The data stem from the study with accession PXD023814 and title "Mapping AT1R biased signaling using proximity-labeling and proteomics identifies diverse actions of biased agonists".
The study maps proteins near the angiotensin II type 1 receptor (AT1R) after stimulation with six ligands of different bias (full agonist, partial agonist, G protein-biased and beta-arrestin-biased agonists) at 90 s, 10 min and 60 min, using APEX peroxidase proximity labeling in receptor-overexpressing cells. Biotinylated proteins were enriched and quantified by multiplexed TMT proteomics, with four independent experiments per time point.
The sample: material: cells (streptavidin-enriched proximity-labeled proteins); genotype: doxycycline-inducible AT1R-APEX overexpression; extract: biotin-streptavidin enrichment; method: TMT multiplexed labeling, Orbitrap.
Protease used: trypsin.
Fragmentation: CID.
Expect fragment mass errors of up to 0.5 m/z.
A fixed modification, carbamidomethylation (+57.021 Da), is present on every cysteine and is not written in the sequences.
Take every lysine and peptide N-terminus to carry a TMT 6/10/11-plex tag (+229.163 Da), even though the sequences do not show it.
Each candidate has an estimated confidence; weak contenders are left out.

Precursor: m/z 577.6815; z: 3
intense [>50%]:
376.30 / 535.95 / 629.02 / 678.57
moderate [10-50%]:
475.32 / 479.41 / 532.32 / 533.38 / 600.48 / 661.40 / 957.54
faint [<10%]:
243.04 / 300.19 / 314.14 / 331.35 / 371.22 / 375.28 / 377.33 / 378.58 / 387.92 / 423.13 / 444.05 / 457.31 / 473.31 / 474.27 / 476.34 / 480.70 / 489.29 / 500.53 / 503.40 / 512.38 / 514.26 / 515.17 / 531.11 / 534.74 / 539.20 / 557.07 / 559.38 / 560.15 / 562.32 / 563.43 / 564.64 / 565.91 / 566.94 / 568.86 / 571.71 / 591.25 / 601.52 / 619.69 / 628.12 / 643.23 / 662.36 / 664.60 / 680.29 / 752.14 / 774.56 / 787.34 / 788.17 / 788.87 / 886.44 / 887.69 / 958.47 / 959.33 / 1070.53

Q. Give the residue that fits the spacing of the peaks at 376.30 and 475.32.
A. A residue mass of 99.07, that of valine (V), matches the observed gap of 99.02.

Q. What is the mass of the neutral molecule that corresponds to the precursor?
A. Take the m/z, subtract 1.00728, multiply what remains by 3, and you get 1730.023 Da.

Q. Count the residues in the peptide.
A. Its length is 12 residues.

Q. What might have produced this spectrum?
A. LSEIDVALEGVK (0.99)

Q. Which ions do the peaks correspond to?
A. 678.57 (b11^2), 376.30 (y1), 629.02 (b10^2), 535.95 (b8^2), 532.32 (y3), 600.48 (b9^2), 479.41 (b7^2), 475.32 (y2), 957.54 (b7), 533.38 (y3 M+1), 661.40 (y4), 444.05 (b6^2), 377.33 (y1 M+1), 886.44 (b6), 958.47 (b7 M+1), 787.34 (b5), 387.92 (y5^2), 476.34 (y2 M+1), 571.71 (precursor-H2O^3), 662.36 (y4 M+1), 514.26 (y3-H2O)

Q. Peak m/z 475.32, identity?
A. The ion y2 gives the peak at m/z 475.32; it corresponds to the last 2 residues (VK), charge 1+.

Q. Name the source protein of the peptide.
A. EF-hand domain-containing protein D1 (EFHD1, Q9BUP0), residues 175 to 186.

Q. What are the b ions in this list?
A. b5, b6, b7, b8, b9, b10 and b11.

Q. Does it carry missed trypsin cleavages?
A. No, none.